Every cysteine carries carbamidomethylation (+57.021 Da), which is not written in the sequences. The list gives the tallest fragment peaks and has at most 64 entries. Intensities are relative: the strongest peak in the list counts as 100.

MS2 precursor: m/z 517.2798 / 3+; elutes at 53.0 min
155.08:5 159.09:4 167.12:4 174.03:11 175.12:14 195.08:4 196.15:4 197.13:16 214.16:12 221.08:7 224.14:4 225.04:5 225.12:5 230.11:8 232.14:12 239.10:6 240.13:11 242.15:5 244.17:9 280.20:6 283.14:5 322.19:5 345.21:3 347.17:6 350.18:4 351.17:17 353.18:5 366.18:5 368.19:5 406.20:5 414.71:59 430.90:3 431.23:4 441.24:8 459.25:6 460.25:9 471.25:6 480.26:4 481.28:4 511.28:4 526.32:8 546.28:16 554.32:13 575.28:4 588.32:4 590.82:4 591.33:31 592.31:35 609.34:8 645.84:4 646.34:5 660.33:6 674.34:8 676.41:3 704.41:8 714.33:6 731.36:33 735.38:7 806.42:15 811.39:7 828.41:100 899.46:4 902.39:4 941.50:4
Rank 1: QLQE[Dehydrated]KLPGQSHFR
How sure: leaning
Observed mass: 1548.818 Da
Marked peaks:
| m/z | ion |
|---|---|
| 155.08 | int PG |
| 175.12 | y1 |
| 214.16 | a2 |
| 224.14 | b2-H2O |
| 225.12 | b2-NH3 |
| 240.13 | int E[Dehydrated]K |
| 242.15 | b2 |
| 283.14 | int PGQ |
| 322.19 | y2 |
| 350.18 | int QE[Dehydrated]K-H2O |
| 353.18 | b3-NH3 |
| 366.18 | y6++ |
| 368.19 | int QE[Dehydrated]K |
| 406.20 | y7-NH3++ |
| 414.71 | y7++ |
| 441.24 | y3-H2O |
| 459.25 | y3 |
| 471.25 | y8++ |
| 481.28 | int LQE[Dehydrated]K |
| 511.28 | parent-H2O+++ |
| 546.28 | y4 |
| 590.82 | y10++ |
| 591.33 | b5-H2O |
| 592.31 | b5-NH3 |
| 609.34 | b5 |
| 645.84 | y11-H2O++ |
| 646.34 | y11-H2O++ iso1 |
| 674.34 | y5 |
| 704.41 | b6-H2O |
| 714.33 | y6-NH3 |
| 731.36 | y6 |
| 811.39 | y7-NH3 |
| 828.41 | y7 |
| 941.50 | y8 |

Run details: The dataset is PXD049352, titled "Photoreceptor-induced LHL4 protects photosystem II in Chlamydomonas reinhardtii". Species of origin: Chlamydomonas reinhardtii. The digest was prepared with trypsin. Data acquired on Orbitrap Exploris 480.